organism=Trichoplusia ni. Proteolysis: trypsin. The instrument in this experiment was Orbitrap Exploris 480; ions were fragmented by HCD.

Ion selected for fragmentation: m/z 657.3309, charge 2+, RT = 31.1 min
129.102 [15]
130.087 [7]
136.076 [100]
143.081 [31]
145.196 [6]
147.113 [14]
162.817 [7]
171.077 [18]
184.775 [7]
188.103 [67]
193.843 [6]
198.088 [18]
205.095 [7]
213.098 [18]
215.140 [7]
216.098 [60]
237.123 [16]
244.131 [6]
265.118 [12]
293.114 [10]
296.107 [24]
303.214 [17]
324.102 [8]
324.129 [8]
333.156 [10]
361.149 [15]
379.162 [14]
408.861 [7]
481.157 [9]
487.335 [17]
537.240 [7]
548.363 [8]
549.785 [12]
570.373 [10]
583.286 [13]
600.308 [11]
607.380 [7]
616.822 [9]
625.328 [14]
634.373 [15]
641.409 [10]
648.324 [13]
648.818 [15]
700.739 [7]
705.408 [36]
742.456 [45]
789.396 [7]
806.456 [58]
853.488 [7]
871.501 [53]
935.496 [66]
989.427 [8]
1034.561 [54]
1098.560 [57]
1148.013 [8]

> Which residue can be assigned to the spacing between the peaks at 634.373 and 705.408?
A gap of 71.035 fits alanine (A), residue mass 71.037.

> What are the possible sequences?
- NTYETAM[Oxidation]AIRK (firm, 99%)

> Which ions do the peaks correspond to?
129.102  y1-H2O
130.087  y1-NH3
136.076  immonium Y
147.113  y1
188.103  a2
198.088  b2-H2O
216.098  b2
237.123  TY-CO internal
265.118  TY internal
293.114  YE internal
303.214  y2
361.149  b3-H2O
379.162  b3
487.335  y4
549.785  y9++
570.373  y5-CH4SO
600.308  y10++
625.328  parent-CH4SO++
634.373  y5
641.409  y6-CH4SO
648.324  parent-H2O++
648.818  parent-NH3++
705.408  y6
742.456  y7-CH4SO
806.456  y7
871.501  y8-CH4SO
935.496  y8
1034.561  y9-CH4SO
1098.560  y9